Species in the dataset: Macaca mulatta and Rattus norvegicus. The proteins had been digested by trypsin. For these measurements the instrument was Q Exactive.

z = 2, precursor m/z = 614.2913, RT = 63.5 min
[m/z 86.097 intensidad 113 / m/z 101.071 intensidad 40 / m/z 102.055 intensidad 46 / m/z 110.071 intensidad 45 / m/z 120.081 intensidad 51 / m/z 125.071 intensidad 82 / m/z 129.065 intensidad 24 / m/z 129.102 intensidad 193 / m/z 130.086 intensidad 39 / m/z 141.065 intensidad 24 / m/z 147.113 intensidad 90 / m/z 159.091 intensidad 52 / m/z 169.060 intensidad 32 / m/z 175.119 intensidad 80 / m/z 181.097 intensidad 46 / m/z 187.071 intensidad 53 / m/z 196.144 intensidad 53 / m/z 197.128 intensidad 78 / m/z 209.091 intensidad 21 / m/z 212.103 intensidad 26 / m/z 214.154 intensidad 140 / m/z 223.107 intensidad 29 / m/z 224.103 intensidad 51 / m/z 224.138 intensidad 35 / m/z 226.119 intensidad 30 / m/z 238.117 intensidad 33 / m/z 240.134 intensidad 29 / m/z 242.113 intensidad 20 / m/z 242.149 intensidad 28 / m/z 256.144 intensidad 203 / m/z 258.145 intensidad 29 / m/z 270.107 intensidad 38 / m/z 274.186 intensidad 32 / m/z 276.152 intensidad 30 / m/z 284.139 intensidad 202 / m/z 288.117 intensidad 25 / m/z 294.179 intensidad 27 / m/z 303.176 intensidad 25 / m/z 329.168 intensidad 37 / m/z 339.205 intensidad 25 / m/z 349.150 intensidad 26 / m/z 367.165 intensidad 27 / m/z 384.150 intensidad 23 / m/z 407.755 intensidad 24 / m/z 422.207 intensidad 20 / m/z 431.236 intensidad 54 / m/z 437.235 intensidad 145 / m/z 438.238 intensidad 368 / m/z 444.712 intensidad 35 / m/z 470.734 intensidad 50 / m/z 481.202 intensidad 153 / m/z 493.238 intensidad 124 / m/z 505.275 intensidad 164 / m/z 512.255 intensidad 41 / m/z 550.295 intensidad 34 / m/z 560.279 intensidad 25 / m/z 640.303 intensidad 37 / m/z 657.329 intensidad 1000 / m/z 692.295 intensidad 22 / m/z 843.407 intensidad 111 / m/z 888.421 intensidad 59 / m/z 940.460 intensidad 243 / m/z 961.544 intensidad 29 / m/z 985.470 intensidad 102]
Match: EGTPWPEQQR (prob. 99%)
Explained intensity: 39%
Bonds covered: 8 of 9
Stretches of unproven order: E1-G2
Peak assignments:
mz,ion
101.071,immonium Q
102.055,a1
159.091,immonium W
169.060,b2-H2O
175.119,y1
187.071,b2
270.107,b3-H2O
288.117,b3
303.176,y2
329.168,y5²⁺
422.207,y6²⁺
431.236,y3
470.734,y7²⁺
512.255,y8-H2O²⁺
560.279,y4
640.303,y5-NH3
657.329,y5
843.407,y6
940.460,y7